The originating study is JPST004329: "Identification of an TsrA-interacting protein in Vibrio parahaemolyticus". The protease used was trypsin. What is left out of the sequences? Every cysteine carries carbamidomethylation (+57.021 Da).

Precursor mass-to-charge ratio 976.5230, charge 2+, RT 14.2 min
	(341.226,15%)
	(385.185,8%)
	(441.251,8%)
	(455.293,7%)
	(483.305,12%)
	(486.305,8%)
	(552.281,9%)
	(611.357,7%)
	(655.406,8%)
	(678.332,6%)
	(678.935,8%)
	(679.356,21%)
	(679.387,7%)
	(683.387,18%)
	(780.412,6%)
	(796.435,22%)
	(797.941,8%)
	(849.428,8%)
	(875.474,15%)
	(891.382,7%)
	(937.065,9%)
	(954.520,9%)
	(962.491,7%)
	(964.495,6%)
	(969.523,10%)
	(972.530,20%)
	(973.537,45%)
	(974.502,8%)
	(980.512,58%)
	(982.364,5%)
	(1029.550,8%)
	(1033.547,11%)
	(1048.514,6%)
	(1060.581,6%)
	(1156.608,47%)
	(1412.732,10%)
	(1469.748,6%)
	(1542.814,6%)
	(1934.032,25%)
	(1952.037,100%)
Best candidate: LQVAAGAANPSPPVGPALGQH - 90%
Elemental formula: C86H138N26O26
Specificity: one end was not made by the enzyme
Residues the ladder does not order: L1-A5, A8-N9, P10-S11, P13-V14, G15-H21
Interpreted peaks:
679.356 y7
875.474 y9
972.530 y10
1156.608 y12
1412.732 y15
1469.748 y16
611.357 b7
796.435 b9
980.512 b11
1952.037 prec